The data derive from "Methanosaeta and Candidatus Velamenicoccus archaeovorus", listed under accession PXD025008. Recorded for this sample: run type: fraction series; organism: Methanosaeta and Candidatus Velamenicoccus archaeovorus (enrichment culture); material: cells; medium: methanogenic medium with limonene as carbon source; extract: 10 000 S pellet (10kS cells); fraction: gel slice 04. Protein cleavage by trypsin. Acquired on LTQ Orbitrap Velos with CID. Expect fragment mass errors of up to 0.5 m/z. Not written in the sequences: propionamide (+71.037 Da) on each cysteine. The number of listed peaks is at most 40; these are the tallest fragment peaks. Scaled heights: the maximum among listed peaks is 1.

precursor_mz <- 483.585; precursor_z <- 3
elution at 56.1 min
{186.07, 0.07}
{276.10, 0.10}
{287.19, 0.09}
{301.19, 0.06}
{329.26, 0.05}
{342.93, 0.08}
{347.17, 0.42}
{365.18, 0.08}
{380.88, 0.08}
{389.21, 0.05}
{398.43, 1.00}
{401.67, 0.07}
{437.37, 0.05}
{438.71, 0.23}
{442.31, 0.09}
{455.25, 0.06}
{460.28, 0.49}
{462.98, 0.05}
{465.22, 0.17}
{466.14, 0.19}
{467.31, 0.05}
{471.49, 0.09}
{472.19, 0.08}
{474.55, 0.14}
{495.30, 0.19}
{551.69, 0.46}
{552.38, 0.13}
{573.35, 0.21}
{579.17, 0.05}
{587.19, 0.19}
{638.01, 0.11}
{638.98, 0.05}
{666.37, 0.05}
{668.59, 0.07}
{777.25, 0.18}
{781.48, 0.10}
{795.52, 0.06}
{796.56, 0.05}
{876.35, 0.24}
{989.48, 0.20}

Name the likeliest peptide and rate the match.
MTDSNLDVLLATR, 99%

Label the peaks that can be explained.
y2 276.10; y3 347.17; y4 460.28; y5 573.35; y5^2+ 287.19; b7 777.25; b7^2+ 389.21; b8 876.35; b8^2+ 438.71; b9 989.48; b9^2+ 495.30; b11^2+ 587.19; b12^2+ 638.01; y3-H2O 329.26; b10^2+ or y10^2+ 551.69

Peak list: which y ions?
y2, y3, y4 and y5.